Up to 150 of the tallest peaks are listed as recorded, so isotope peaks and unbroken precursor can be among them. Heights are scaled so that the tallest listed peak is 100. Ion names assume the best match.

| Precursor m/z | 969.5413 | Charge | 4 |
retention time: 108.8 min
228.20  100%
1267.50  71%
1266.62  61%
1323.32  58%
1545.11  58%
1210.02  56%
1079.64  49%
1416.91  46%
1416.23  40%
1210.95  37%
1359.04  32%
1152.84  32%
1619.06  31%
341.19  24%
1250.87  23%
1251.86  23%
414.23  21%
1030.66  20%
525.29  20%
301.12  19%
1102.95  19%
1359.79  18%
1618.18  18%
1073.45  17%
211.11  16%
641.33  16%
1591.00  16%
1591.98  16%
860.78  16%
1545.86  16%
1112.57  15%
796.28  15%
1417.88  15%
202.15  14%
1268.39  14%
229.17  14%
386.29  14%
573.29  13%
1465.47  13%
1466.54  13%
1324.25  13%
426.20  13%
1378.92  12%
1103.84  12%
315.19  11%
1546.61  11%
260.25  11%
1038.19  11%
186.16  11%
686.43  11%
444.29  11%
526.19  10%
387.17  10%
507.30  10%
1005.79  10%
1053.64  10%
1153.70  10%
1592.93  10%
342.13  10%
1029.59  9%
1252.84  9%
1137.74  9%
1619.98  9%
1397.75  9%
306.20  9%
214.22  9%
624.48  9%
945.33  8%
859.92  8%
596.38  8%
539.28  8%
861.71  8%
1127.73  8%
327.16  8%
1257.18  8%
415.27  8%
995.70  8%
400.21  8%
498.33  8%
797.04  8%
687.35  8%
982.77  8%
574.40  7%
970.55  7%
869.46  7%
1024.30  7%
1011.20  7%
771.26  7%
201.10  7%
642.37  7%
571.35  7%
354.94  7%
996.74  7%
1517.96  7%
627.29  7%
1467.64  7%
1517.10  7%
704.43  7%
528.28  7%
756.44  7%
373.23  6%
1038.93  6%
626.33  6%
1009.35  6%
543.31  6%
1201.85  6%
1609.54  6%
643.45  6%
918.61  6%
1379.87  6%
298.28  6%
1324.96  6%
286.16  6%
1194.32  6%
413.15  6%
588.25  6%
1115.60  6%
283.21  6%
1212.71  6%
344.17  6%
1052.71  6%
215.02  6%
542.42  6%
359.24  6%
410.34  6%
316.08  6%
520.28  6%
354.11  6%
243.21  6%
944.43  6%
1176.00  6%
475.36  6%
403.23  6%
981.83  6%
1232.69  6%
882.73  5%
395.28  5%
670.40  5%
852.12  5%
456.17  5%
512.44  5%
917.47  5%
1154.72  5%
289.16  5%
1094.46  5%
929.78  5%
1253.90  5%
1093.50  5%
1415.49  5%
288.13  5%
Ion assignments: 260.25 [y2 +LK]; 373.23 [y3 +L]; 444.29 [y4 +A]; 573.29 [y5 +E]; 686.43 [y6 +I]; 995.70 [y9 +PIV]; 1052.71 [y10 +G]; 1250.87 [y12 +PT]; 1378.92 [y13 +K]; 1591.00 [y15 +PD]; 796.28 [y15++]; 981.83 [y18++ +QDK]; 1038.19 [y19++ +I]; 1102.95 [y20++ +E]; 1210.02 [y22++ +DV]; 1266.62 [y23++ +L]; 1416.23 [y26++ +DAI]; 1465.47 [y27++ +V]; 1618.18 [y30++ +FGT]; 228.20 [b2 +VQ]; 341.19 [b3 +L]; 542.42 [b5 +SN]; 641.33 [b6 +V]; 1545.86 [b29++]; 243.21 [y2-NH3]; 211.11 [b2-NH3]; 410.34 [b4-H2O]; 525.29 [b5-NH3]; 624.48 [b6-NH3]; 642.37 [b6 isotope]; 1251.86 [y12 isotope]; 1379.87 [y13 isotope]; 1591.98 [y15 isotope]
Call: VQLSNVFGTVDAILDVEIQDKPDKPTGPIVIEALLK
Confidence: 0.99
Molecular formula: C176H292N42O55 | Theoretical neutral mass: 3874.1343 Da | Precursor mass error: +0.5 ppm | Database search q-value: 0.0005 | Taxon: Homo sapiens

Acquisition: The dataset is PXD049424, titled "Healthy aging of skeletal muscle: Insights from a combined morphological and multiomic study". The sample was sourced from Homo sapiens. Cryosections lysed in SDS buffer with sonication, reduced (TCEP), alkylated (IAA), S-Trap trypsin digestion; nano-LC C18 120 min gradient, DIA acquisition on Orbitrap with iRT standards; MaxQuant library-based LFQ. Conditions of this sample: material: skeletal muscle biopsy; clinical group: healthy (no neuromuscular disorder); extract: whole tissue protein lysate, tryptic digest. Protein digestion was performed with trypsin. The mass spectrometer used was Orbitrap Fusion Lumos, with HCD as the fragmentation method. Expect fragment mass errors of up to 0.5 m/z.